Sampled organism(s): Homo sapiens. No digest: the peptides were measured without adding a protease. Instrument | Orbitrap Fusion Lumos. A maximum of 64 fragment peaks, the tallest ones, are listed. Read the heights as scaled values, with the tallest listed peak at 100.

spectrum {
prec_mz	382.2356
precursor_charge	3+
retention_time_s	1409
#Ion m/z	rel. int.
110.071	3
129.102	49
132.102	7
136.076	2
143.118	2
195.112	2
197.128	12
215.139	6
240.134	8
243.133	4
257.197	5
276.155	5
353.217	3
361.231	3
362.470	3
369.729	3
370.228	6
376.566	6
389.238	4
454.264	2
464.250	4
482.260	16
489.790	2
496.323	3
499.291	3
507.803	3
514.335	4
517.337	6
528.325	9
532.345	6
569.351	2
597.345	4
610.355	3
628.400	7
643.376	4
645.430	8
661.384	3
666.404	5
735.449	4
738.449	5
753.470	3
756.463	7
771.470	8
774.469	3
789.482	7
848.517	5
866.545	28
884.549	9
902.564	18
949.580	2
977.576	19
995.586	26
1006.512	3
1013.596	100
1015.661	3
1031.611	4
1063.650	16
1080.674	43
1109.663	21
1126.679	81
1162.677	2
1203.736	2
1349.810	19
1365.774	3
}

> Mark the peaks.
132.10: y1 +L, 389.24: y3 +KE, 517.34: y4 +K, 645.43: y5 +K, 774.47: y6 +E, 902.56: y7 +K, 243.13: b2 +EL, 756.46: b6, 884.55: b7 +K, 1013.60: b8 +E, 628.40: y5-17, 353.22: b3-18, 482.26: b4-18, 610.36: b5-18, 738.45: b6-18, 369.73: b6-18^2, 866.55: b7-18, 995.59: b8-18, 215.14: a2, 257.20: int. KK, 514.34: int. KEKK

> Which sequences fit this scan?
ELKEKKKEL
Probability correct: 95%
Alternative assignments: ELKEKKIKE, 5%

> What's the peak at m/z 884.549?
The ion at m/z 884.549 is b7, corresponding to the first 7 residues (ELKEKKK), charge 1+.

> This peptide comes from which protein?
Structural maintenance of chromosomes protein 1A (SMC1A, Q14683), residues 262 to 270.

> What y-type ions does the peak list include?
y1, y3, y4, y5, y6 and y7.